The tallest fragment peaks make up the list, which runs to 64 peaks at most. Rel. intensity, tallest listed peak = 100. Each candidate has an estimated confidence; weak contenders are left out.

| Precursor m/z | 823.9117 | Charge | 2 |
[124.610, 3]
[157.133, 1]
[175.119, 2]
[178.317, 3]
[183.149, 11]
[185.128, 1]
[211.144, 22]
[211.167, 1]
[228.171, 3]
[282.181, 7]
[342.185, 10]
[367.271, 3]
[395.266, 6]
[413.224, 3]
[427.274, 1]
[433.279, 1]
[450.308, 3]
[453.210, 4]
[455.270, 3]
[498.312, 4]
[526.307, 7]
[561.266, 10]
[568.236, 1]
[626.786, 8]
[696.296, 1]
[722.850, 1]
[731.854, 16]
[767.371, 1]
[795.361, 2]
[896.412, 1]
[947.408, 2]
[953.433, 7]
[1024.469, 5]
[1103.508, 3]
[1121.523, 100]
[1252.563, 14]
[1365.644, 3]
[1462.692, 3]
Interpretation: LAPIMPAGTVQDYDR, probability 0.50; LAPLMPAGTVQDYDR, probability 0.50
Measured neutral mass: 1645.809 Da
Marked peaks (first sequence):
[124.610, 3] n/a
[157.133, 1] a2
[175.119, 2] y1
[178.317, 3] n/a
[183.149, 11] int PI-28
[185.128, 1] b2
[211.144, 22] int PI
[211.167, 1] n/a
[228.171, 3] n/a
[282.181, 7] b3
[342.185, 10] int PIM
[367.271, 3] a4
[395.266, 6] b4
[413.224, 3] int APIM
[427.274, 1] n/a
[433.279, 1] n/a
[450.308, 3] n/a
[453.210, 4] y3
[455.270, 3] n/a
[498.312, 4] a5
[526.307, 7] b5
[561.266, 10] y10^2+
[568.236, 1] y4
[626.786, 8] y11^2+
[696.296, 1] y5
[722.850, 1] y13-18^2+
[731.854, 16] y13^2+
[767.371, 1] y14^2+
[795.361, 2] y6
[896.412, 1] y7
[947.408, 2] n/a
[953.433, 7] y8
[1024.469, 5] y9
[1103.508, 3] y10-18
[1121.523, 100] y10
[1252.563, 14] y11
[1365.644, 3] y12
[1462.692, 3] y13

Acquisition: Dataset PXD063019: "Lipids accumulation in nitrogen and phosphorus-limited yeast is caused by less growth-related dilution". Organisms in this study: Yarrowia lipolytica and Rhodotorula toruloides. Sample conditions: strain: IFO0880; material: cells; method: label-free data-dependent acquisition, Orbitrap Fusion Lumos. Digestion was done with trypsin. Spectra were acquired by HCD fragmentation.